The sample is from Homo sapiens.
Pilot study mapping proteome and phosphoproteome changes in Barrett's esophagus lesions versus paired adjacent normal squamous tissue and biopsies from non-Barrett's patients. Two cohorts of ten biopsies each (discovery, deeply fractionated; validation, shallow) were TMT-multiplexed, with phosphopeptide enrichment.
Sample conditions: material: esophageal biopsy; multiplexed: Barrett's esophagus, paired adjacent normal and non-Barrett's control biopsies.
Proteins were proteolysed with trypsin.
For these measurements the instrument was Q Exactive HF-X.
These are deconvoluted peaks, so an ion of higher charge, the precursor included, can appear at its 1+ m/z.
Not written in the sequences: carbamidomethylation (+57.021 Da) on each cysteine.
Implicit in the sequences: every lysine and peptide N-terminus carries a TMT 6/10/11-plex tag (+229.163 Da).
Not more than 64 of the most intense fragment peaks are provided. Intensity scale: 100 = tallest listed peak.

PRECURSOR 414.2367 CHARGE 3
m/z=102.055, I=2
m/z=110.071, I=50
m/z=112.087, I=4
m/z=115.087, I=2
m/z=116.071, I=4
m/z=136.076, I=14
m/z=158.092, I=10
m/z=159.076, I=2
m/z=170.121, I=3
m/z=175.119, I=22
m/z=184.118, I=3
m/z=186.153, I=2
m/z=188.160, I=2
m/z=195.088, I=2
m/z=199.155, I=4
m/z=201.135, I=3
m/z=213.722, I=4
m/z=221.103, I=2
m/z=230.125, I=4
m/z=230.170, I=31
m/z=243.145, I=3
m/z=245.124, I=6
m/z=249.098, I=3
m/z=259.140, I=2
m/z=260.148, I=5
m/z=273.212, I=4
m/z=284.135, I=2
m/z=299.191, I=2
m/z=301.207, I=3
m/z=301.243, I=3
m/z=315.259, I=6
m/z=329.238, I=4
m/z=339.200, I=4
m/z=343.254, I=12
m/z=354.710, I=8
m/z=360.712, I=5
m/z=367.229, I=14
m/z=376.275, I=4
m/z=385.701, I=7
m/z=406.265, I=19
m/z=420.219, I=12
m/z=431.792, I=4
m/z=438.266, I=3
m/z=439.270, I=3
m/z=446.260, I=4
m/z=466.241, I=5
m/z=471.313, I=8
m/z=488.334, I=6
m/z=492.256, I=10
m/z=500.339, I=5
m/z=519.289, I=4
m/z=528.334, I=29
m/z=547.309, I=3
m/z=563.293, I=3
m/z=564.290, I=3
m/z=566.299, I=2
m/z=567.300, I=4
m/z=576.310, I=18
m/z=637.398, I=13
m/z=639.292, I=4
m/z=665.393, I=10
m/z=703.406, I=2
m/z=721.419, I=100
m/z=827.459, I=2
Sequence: LAGGHGVSASR, 99%
Elemental formula: C49[13C]4H90N17[15N]O16
Precursor mass error: -0.3 ppm
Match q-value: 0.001
Source protein: FH1/FH2 domain-containing protein 1 (FHOD1, Q9Y613)
Organism: Homo sapiens
Neutral mass: 1239.688 Da
Interpreted peaks: immonium H at 110.071, immonium R-NH3 at 112.087, y1-NH3 at 158.092, y1 at 175.119, intact tag at 230.170, y2-NH3 at 245.124, y5^2+ at 260.148, a1 at 315.259, b1 at 343.254, y8^2+ at 385.701, y4 at 420.219, b3 at 471.313, a4 at 500.339, y5 at 519.289, b4 at 528.334, y6 at 576.310, a5 at 637.398, b5 at 665.393